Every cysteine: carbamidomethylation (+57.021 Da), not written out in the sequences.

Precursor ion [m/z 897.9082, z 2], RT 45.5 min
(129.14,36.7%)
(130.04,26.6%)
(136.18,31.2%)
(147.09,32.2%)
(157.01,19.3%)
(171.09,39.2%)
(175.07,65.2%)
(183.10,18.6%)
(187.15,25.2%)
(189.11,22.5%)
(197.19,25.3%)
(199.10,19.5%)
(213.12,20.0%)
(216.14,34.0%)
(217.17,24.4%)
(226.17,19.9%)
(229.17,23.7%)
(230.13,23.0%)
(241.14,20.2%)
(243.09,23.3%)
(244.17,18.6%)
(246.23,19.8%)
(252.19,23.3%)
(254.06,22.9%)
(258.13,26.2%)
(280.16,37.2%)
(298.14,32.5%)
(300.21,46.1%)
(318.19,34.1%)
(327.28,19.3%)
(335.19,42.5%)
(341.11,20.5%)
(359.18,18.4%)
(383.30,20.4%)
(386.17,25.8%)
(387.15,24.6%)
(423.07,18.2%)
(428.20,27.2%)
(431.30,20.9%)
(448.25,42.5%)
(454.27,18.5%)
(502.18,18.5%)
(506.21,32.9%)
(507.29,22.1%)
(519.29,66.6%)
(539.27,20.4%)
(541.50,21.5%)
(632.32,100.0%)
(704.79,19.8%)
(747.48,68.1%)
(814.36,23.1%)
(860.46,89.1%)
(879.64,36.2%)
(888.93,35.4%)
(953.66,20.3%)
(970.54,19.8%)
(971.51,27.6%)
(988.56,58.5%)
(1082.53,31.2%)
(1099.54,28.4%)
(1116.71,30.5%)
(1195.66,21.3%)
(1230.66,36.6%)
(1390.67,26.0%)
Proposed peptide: STESCNQQLDLALCR
P(correct): 99%
Other candidates: -
Modifications: only the fixed ones; Formula: C70H119N23O28S2; Calculated monoisotopic mass: 1793.8036 Da; Explained intensity: 46%; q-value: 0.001; Protein match: Lamina-associated polypeptide 2, isoform alpha (TMPO, P42166); Protein positions: 557-571
Ions assigned: 171.09: b_2-H2O, 175.07: y_1, 189.11: b_2, 300.21: b_3-H2O, 318.19: b_3, 335.19: y_2, 448.25: y_3, 502.18: y_4-NH3, 519.29: y_4, 632.32: y_5, 747.48: y_6, 860.46: y_7, 888.93: p-H2O++, 970.54: y_8-H2O, 971.51: y_8-NH3, 988.56: y_8, 1099.54: y_9-NH3, 1116.71: y_9, 1230.66: y_10, 1390.67: y_11

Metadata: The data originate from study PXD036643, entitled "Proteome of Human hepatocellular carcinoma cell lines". This one is from Homo sapiens. Sample conditions: run type: fraction series; strain: HCCLM3; material: cultured cells; health: hepatocellular carcinoma; medium: DMEM with 10% fetal bovine serum; extract: whole-cell lysate tryptic peptides, high-pH reversed-phase fractionated; fraction: 3. Cleavage enzyme: trypsin. Acquisition details: instrument Q Exactive HF, fragmentation HCD. Fragment m/z values are accurate only to about 0.5.